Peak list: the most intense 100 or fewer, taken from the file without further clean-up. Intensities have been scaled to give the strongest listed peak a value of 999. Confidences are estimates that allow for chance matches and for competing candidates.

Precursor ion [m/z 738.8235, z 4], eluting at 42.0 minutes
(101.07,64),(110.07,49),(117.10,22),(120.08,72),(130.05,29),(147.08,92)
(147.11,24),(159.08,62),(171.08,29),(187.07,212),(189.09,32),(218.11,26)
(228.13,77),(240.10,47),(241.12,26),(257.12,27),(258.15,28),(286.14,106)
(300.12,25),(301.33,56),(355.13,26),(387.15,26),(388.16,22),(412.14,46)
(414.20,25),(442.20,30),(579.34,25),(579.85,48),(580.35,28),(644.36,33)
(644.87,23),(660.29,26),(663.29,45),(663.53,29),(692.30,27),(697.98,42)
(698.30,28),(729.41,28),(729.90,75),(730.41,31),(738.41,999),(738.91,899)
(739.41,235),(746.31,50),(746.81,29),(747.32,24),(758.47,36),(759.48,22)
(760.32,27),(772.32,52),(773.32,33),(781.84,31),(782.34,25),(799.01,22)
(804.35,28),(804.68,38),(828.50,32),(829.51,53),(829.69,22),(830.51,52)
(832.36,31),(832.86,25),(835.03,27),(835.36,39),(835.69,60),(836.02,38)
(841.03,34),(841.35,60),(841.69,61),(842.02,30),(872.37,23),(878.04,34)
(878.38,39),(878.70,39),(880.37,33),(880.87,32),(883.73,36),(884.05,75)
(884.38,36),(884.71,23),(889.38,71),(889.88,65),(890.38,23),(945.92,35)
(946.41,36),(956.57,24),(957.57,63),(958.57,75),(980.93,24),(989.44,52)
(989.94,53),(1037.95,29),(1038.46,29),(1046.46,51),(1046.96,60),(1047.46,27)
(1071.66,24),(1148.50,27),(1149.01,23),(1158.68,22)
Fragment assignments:
y_1 +Q	147.08
y_2 +A	218.11
y_4 +HS	442.20
y_8	772.32
y_14^2	746.31
y_15^2 +A	781.84
y_16^2 +T	832.36
y_17^2 +N	889.38
y_18^2 +L	945.92
y_19^2 +S	989.44
y_20^2 +N	1046.46
y_20^3	697.98
y_22^2 +GF	1148.50
y_23^3 +D	804.35
b_2 +DA	187.07
b_3 +V	286.14
b_4 +Q	414.20
y_1-NH3	130.05
y_17-H2O^2	880.37
y_19-NH3^2	980.93
y_20-NH3^2	1037.95
a_2	159.08
a_3	258.15
internal-VQ	228.13
internal-QQ	257.12
Imm-Q	101.07
Imm-H	110.07
Imm-F	120.08
y_14^2 isotope	746.81
y_8 isotope	773.32
y_15^2 isotope	782.34
y_16^2 isotope	832.86
y_17-H2O^2 isotope	880.87
y_17^2 isotope	889.88
y_17^2 2nd isotope	890.38
y_19^2 isotope	989.94
y_20-NH3^2 isotope	1038.46
y_20^2 isotope	1046.96
y_20^2 2nd isotope	1047.46
y_22^2 isotope	1149.01
Possible identities:
#1 DAVQQDGFNSLNTAHTTENHGTGN(+0.98)HSAQ (fairly high)
Modified residues: deamidation on N24 | Elemental formula: C119H178N40O49 | Monoisotopic mass: 2951.2666 Da | Matched intensity: 31% | Backbone bonds with an ion: 16 of 27 | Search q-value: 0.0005 | Taxon: Mus musculus | Neutral mass: 2951.265 Da

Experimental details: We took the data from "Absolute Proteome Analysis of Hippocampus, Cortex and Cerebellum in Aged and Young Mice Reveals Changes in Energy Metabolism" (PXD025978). Source organism: Mus musculus. Sample conditions: strain: C57BL/10J; extract: SDS lysate, MED FASP LysC and trypsin digest. Digestion of the proteins employed trypsin. The peptide ions were fragmented by HCD; the mass spectrometer was Q Exactive HF.